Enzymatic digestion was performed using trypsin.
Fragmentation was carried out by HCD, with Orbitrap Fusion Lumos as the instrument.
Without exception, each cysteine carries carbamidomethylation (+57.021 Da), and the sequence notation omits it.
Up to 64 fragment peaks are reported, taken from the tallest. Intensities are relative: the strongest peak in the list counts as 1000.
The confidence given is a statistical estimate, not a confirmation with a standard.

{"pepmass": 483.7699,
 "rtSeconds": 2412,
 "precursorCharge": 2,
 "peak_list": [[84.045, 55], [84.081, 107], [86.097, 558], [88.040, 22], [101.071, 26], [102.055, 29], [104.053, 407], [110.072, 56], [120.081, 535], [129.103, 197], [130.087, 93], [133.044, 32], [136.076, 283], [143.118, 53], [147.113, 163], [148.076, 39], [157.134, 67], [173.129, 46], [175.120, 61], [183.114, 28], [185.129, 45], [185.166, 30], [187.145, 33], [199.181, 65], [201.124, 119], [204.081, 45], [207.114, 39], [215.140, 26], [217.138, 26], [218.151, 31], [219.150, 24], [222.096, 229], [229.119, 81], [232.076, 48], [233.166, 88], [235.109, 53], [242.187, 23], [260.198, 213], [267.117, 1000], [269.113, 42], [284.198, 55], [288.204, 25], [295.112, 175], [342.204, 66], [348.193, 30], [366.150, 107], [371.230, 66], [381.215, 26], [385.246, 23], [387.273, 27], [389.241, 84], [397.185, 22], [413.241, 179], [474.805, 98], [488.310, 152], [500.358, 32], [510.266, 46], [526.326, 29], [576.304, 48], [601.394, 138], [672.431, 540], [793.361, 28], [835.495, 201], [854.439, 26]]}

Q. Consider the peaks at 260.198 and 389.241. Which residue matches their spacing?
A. The gap is 129.043, which matches glutamate (E), residue mass 129.043.

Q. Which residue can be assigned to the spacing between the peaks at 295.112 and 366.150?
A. The residue matching the gap of 71.038 is alanine (A), residue mass 71.037.

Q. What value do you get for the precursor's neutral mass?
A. Neutral mass = 2 × (m/z − 1.00728) = 965.525 Da.

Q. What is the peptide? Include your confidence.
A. MYAIVEIK
P(correct): 0.90
Competing matches: MYAIEVLK - 0.05
More than one peptide fits the precursor and some of the fragments.

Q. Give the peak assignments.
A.
imm(E-H2O): 84.045
imm(K-NH3): 84.081
imm(L/I): 86.097
imm(E): 102.055
imm(M): 104.053
y1-H2O: 129.103
y1-NH3: 130.087
imm(Y): 136.076
y1: 147.113
AI-CO internal: 157.134
AI internal: 185.129
VE-CO internal: 201.124
YA-CO internal: 207.114
VE internal: 229.119
YA internal: 235.109
y2-H2O: 242.187
y2: 260.198
a2: 267.117
AIV internal: 284.198
b2: 295.112
IVE internal: 342.204
YAI internal: 348.193
b3: 366.150
y3-H2O: 371.230
y3: 389.241
AIVE internal: 413.241
y4: 488.310
y5: 601.394
y6: 672.431
y7: 835.495